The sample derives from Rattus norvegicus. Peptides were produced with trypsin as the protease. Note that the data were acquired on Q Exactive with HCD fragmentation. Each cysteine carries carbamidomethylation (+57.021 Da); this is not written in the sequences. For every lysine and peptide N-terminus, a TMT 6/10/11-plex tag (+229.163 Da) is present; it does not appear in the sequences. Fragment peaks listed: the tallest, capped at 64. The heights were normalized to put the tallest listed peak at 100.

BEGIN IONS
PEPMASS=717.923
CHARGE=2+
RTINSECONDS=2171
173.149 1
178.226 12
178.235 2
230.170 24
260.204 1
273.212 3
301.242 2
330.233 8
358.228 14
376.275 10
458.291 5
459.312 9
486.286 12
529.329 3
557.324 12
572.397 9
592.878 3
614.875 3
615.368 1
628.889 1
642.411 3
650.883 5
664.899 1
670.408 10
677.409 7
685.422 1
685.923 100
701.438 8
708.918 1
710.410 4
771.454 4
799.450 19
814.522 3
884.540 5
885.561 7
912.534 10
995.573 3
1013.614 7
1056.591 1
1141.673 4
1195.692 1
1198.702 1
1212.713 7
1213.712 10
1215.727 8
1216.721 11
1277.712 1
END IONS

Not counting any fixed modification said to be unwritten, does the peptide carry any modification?
The answer is yes: oxidation on M7.

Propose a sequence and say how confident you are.
- QQALELM(+15.99)K, very high, 99%

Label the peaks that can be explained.
230.170 → whole tag
330.233 → a1
358.228 → b1
376.275 → y1
458.291 → a2
459.312 → y2-64
486.286 → b2
529.329 → a3
557.324 → b3
572.397 → y3-64
642.411 → a4
670.408 → b4
685.923 → prec-64^2
701.438 → y4-64
708.918 → prec-18^2
771.454 → a5
799.450 → b5
814.522 → y5-64
884.540 → a6
885.561 → y6-64
912.534 → b6
995.573 → b7-64
1013.614 → y7-64

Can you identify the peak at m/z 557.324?
m/z 557.324 is assigned as b3, that is, the first 3 residues (QQA), charge 1+.

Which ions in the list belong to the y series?
y1.